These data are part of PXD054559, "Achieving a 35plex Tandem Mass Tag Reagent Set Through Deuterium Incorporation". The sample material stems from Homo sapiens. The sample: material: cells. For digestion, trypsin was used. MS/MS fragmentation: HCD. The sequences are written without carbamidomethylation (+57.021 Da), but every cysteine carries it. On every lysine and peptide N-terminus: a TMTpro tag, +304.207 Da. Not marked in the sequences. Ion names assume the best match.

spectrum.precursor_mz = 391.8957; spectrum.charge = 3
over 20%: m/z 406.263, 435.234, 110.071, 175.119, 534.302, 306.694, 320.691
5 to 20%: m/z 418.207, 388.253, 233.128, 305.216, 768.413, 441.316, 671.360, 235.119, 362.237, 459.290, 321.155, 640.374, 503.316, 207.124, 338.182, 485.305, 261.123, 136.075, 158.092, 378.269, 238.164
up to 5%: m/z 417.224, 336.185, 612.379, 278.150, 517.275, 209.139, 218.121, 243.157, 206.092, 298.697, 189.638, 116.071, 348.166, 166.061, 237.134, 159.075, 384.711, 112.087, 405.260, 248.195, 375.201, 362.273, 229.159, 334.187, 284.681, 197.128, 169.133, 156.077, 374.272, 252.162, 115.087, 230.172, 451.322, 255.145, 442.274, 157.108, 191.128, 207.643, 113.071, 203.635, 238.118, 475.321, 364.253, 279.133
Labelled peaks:
175.119: y1
338.182: y2
435.234: y3
218.121: y3 2+
534.302: y4
671.360: y5
336.185: y5 2+
768.413: y6
384.711: y6 2+
406.263: b1
503.316: b2
640.374: b3
320.691: b3 2+
157.108: y1-H2O
158.092: y1-NH3
321.155: y2-NH3
417.224: y3-H2O
418.207: y3-NH3
517.275: y4-NH3
485.305: b2-H2O
378.269: a1
475.321: a2
612.379: a3
169.133: int. VP-CO
197.128: int. VP
207.124: int. PH-CO
209.139: int. HV-CO
233.128: int. PY-CO
235.119: int. PH
237.134: int. HV
261.123: int. PY
334.187: int. PHV
110.071: Imm-H
112.087: Imm-R-NH3
136.075: Imm-Y
305.216: intact tag
Proposed sequence: TPHVPYR (prob. 99%)
Modifications: only the fixed ones; Elemental formula: C48[13C]7H85N13[15N]2O13; Share of listed intensity explained: 80%; Protein match: Kinesin-like protein KIF11 (KIF11, P52732); Protein positions: 306-312; Taxon: Homo sapiens